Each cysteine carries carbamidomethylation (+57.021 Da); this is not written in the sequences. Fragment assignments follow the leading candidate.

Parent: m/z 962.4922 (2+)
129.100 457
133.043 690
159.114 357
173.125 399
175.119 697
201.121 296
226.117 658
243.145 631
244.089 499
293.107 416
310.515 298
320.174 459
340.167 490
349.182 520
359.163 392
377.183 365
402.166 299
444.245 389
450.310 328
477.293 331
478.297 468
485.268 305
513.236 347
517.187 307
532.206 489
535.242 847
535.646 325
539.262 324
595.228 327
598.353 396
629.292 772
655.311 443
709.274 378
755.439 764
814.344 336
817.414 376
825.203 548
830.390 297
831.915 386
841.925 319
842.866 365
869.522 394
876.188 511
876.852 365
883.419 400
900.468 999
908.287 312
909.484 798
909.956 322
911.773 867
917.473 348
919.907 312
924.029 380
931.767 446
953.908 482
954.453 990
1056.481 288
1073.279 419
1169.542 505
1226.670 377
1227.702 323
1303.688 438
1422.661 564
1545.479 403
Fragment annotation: 175.119 (y1+) | 755.439 (y7+) | 1226.670 (y11+) | 243.145 (b2+) | 1169.542 (b9+) | 485.268 (y4-NH3+) | 226.117 (b2-NH3+)
Best match: NKYEYDKDIPGVVLDR
Match probability: 0.90
Modified residues: none | Molecular formula: C86H134N22O28 | Bond coverage: 4 of 15 | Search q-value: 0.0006 | Organism: Haloferax mediterranei | Precursor neutral mass: 1922.970 Da | Order not fixed by the main ion series: N1-K2, Y3-Y5, D6-I9, P10-D15

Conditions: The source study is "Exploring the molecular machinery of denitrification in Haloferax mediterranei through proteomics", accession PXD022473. Organism of origin: Haloferax mediterranei ATCC 33500. Recorded for this sample: strain: R-4 (ATCC 33500); material: membrane fraction (detergent micelles); genotype: wild type; treatment: anaerobic with 50 mM nitrate (denitrifying); time: 6 days anaerobic incubation; medium: 20% salt water with 0.5% yeast extract; extract: Triton X-100 solubilised membrane proteins; method: reversed-phase peptide LC, positive ESI QTOF, Auto MS/MS. Digestion was done with trypsin. Fragmentation was carried out by CID.